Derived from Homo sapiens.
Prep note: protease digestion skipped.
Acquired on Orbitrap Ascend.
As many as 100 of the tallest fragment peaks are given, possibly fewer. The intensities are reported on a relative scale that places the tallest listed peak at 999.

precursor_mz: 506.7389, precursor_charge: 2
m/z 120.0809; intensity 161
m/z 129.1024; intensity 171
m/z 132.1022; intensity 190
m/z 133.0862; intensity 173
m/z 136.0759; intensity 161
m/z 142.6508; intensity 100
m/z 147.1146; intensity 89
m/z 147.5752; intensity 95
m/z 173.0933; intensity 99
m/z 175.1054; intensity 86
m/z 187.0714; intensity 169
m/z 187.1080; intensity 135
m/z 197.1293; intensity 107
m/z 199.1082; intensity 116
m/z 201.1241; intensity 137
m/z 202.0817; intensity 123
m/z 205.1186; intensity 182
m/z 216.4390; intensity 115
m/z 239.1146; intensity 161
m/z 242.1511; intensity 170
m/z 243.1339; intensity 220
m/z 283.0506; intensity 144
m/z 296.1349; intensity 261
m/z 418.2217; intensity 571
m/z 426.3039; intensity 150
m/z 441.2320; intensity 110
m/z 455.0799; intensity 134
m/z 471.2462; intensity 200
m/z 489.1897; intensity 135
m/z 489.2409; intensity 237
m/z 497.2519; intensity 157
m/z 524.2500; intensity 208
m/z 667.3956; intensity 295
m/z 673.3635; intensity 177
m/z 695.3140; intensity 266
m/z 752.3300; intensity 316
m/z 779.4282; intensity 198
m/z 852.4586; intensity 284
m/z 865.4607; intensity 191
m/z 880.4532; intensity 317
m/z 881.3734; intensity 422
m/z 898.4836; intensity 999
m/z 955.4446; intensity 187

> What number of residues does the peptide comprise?
Length: 10 residues.

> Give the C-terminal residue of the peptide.
Leucine or isoleucine (L/I).

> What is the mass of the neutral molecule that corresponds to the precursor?
1011.463 Da, calculated as (m/z − 1.00728) × 2.

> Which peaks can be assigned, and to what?
132.10 (y1 +L), 239.11 (b2 +TH), 296.13 (b3 +G), 524.25 (b5 +ID), 695.31 (b7 +GN), 752.33 (b8 +G), 881.37 (b9 +E), 243.13 (y2-18)

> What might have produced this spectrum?
THGIDGNGEL
Match confidence: 0.99

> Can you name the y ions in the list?
y1.